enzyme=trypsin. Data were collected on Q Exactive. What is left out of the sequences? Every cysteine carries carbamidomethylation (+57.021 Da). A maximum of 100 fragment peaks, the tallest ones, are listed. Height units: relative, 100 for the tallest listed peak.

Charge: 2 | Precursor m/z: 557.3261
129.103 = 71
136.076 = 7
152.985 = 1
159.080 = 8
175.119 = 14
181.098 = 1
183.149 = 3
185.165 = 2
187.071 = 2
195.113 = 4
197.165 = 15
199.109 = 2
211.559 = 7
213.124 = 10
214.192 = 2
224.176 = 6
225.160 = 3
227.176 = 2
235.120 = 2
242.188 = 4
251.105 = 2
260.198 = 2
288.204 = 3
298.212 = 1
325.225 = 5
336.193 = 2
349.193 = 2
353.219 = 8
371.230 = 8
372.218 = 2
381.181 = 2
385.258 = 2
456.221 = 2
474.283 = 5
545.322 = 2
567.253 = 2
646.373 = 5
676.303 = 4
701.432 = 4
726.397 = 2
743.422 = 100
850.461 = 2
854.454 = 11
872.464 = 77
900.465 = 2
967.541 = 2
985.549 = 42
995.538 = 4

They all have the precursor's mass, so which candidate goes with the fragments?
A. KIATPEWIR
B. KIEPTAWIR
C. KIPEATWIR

B = KIEPTAWIR. The b and y ion matches total 6 for A, 11 for B and 7 for C.

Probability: 99%
Peaks accounted for: y1 = 175.12, PT-H2O internal = 181.10, PT internal = 199.11, a2 = 214.19, b2-H2O = 224.18, b2-NH3 = 225.16, b2 = 242.19, y2 = 288.20, b3-H2O = 353.22, b3 = 371.23, y6^2+ = 372.22, y3 = 474.28, y4 = 545.32, y5 = 646.37, y6-NH3 = 726.40, y6 = 743.42, y7-H2O = 854.45, y7 = 872.46, y8-H2O = 967.54, y8 = 985.55